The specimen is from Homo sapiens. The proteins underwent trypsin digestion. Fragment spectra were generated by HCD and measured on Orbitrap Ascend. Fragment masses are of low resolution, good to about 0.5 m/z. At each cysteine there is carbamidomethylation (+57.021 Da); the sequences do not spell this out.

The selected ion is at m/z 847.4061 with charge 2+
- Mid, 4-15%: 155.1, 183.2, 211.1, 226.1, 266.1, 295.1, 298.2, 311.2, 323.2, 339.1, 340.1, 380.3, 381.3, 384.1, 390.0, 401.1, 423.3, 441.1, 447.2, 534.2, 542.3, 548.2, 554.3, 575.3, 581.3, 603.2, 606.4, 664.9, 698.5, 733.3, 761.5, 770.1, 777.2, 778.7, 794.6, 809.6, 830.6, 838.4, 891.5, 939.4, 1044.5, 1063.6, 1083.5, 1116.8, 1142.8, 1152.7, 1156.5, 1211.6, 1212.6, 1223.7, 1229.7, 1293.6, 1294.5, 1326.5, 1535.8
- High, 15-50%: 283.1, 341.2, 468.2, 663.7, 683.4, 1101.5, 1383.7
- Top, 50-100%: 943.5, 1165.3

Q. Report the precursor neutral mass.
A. A neutral mass of 1692.798 Da follows from (m/z − 1.00728) × 2.

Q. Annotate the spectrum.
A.
155.1  y1 +K[+8.0142]
341.2  y2 +W
554.3  y5 +GGV
683.4  y6 +E
943.5  y8 +PY
1044.5  y9 +T
1101.5  y10 +G
1229.7  y11 +Q
663.7  y12²⁺ +P
1383.7  y13 +G
311.2  b2 +FY
323.2  y2-H2O
423.3  y3-NH3
1083.5  y10-H2O
542.3  y10-H2O²⁺
1211.6  y11-H2O
1212.6  y11-NH3
606.4  y11-H2O²⁺
447.2  b4-H2O
575.3  b5-H2O
733.3  b7-H2O
283.1  a2
838.4  precursor-H2O²⁺

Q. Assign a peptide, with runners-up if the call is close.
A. {"FYGPQGTPYEGGVWK[+8.0142]": "99%"}

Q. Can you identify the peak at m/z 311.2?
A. The peak at m/z 311.2 comes from b2, that is, the first 2 residues (FY), charge 1+.

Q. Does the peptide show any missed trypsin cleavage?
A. None present.

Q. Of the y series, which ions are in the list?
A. y1, y2, y5, y6, y8, y9, y10, y11, y12 and y13.